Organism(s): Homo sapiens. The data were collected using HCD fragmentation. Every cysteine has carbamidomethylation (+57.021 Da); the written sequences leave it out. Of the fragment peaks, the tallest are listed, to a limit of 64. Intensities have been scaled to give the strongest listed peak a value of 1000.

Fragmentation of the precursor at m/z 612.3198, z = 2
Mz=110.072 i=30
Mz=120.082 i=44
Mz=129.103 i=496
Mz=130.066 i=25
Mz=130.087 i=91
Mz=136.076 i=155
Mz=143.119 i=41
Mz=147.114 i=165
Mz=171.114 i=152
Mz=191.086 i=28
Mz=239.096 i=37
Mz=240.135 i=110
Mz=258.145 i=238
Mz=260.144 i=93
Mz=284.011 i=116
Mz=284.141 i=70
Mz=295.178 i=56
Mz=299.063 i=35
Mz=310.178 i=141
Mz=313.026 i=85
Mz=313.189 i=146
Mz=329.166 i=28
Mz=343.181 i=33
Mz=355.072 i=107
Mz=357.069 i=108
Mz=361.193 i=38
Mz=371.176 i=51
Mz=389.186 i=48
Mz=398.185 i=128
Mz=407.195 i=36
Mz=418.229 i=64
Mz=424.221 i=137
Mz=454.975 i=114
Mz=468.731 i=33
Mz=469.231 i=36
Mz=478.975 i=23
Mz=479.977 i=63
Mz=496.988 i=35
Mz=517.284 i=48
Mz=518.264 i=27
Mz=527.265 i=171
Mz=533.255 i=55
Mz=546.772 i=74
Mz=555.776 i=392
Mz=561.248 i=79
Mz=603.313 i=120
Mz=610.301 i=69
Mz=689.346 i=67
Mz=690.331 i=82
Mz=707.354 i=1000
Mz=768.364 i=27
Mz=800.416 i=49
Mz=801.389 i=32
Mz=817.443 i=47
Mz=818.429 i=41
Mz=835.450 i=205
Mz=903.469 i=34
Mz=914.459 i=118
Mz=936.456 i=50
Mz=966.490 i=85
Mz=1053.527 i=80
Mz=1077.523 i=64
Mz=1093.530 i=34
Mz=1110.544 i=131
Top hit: LGSMKPWNYK
Reliability: almost certain
Next best: none in contention
Molecular formula: C57H86N14O14S | Theoretical neutral mass: 1222.6169 Da | Share of listed intensity explained: 77% | Bonds covered: 9 of 9 | Protein: Glycogenin-2 (GYG2, O15488) | Residues: 247-256 | Species: Homo sapiens | Observed mass: 1222.625 Da | Stretches of unproven order: none
Assignments: {"y1": 147.114, "y2": 310.178, "y3": 424.221, "y4": 610.301, "y5": 707.354, "y6": 835.450, "y6 2+": 418.229, "y7": 966.490, "y8": 1053.527, "y8 2+": 527.265, "y9": 1110.544, "y9 2+": 555.776, "b2": 171.114, "b3": 258.145, "b4": 389.186, "b5": 517.284, "b7": 800.416, "b8": 914.459, "b9": 1077.523, "y1-H2O": 129.103, "y1-NH3": 130.087, "y3-NH3": 407.195, "y5-NH3": 690.331, "y6-NH3": 818.429, "y8-H2O 2+": 518.264, "y9-H2O 2+": 546.772, "b3-H2O": 240.135, "b4-H2O": 371.176, "a2": 143.119, "a4": 361.193, "parent-H2O 2+": 603.313, "internal MK": 260.144, "internal PW": 284.141, "internal PWN": 398.185, "internal PWNY": 561.248, "immonium Y": 136.076}